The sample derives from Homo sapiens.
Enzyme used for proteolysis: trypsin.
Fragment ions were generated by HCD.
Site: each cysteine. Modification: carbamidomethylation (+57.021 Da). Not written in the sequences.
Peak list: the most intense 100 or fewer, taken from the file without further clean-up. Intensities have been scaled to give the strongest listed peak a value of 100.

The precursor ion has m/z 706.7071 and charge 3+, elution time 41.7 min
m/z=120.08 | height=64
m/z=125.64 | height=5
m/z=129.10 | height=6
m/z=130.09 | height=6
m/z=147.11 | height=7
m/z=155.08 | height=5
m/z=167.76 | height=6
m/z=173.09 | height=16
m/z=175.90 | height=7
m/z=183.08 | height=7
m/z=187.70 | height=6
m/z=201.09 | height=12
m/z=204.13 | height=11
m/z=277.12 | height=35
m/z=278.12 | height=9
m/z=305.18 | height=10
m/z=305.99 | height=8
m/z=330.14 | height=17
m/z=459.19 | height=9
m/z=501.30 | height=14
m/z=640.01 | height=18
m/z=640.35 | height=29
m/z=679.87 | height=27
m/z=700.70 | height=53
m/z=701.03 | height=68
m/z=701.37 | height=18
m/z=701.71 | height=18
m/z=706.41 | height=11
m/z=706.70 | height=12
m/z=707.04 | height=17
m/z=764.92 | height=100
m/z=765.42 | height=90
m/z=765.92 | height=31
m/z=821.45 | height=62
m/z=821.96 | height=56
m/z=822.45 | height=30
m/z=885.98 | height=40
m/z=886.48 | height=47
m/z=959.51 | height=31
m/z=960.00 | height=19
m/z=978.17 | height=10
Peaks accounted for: immonium F = 120.08, y1-H2O = 129.10, y1-NH3 = 130.09, y1 = 147.11, a2 = 173.09, b2-H2O = 183.08, b2 = 201.09, y2 = 204.13, int FE = 277.12, int FE iso1 = 278.12, y3 = 305.18, b3-H2O = 330.14, b4-H2O = 459.19, y5 = 501.30, y17+++ = 640.01, y17+++ iso1 = 640.35, y12++ = 679.87, precursor-H2O+++ = 700.70, precursor-H2O+++ iso1 = 701.03, precursor-H2O+++ iso2 = 701.37, precursor-H2O+++ iso3 = 701.71, y14++ = 764.92, y14++ iso1 = 765.42, y14++ iso2 = 765.92, y15++ = 821.45, y16++ = 885.98, y16++ iso1 = 886.48, y17++ = 959.51
Top candidate: EAFEIGLLTKRDDEPVTGK
Estimated probability: 0.99
Modifications: none | Molecular formula: C93H152N24O32 | Theoretical neutral mass: 2117.1004 Da | Explained intensity: 82% | Backbone bonds with an ion: 9 of 18 | Precursor neutral mass: 2117.099 Da